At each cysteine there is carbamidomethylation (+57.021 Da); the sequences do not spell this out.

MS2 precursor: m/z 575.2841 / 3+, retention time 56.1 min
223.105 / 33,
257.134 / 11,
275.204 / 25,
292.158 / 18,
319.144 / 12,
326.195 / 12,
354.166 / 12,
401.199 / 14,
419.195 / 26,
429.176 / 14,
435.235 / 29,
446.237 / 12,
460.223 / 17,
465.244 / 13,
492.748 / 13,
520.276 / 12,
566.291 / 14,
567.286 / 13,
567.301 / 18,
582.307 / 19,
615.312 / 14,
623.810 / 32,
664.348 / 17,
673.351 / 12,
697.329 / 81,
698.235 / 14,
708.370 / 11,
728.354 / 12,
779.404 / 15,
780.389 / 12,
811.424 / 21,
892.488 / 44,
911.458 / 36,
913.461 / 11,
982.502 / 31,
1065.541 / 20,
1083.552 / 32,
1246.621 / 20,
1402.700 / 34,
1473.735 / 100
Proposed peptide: SYAGVYTATIDFCKK
Estimated confidence: 99%
Modifications: only the fixed ones | Monoisotopic mass: 1722.8287 Da | Precursor error: +1.0 ppm | Matched intensity: 61% | Protein: Isocitrate dehydrogenase [NADP] (SAMN05444388_10679, A0A1M5PWD0) | Taxon: Flavobacterium johnsoniae | Observed mass: 1722.830 Da
Fragment assignments: 223.105 [a2+], 275.204 [y2+], 401.199 [int. ATID], 435.235 [y3+], 460.223 [b5-H2O+], 582.307 [y4+], 623.810 [y10++], 664.348 [y11-H2O++], 673.351 [y11++], 697.329 [y5+], 911.458 [y7+], 982.502 [y8+], 1065.541 [y9-H2O+], 1083.552 [y9+], 1246.621 [y10+], 1402.700 [y12+], 1473.735 [y13+]

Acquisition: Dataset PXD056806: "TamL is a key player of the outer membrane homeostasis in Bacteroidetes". In terms of species, the sample is from Flavobacterium johnsoniae. Conditions of this sample: medium: CYE medium. Proteolysis was carried out with trypsin. The mass spectrometer was timsTOF Pro.